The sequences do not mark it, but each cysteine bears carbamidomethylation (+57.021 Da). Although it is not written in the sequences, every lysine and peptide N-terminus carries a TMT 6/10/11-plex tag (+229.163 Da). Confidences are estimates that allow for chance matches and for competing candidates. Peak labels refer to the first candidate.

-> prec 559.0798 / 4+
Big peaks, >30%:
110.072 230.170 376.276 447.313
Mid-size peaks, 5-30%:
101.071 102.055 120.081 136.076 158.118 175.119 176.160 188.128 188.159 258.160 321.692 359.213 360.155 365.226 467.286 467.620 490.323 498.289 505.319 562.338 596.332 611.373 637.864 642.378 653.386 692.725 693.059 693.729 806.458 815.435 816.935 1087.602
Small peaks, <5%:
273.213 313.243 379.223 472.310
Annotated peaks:
Imm-Q	101.071
Imm-E	102.055
Imm-F	120.081
cleaved tag	230.170
b2++	258.160
b1	359.213
int(PFD)	360.155
y1	376.276
b4++	379.223
y2	447.313
b2-NH3	498.289
y3	562.338
b11+++	596.332
b3-NH3	611.373
y5	806.458
Proposed peptides:
  ERIEAQNKPFDAK: 0.99
Modifications: only the fixed ones
Chemical formula: C91[13C]12H168N23[15N]3O28
Monoisotopic mass: 2232.2835 Da
Mass error: +2.9 ppm
Explained intensity: 54%
Observed mass: 2232.290 Da
Stretches of unproven order: I3-E4, A5-K8, P9-F10

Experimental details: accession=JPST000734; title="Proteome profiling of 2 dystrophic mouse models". Taxon: Mus musculus. Recorded for this sample: strain: C57BL/6 background; material: tibialis anterior muscle; health: mixed: healthy and Duchenne muscular dystrophy models; multiplexed genotypes: wild type, mdx, mdx52 (3 mice each); fraction: IEF fraction 72. The sample was digested using trypsin. Fragmentation: HCD; instrument: Q Exactive.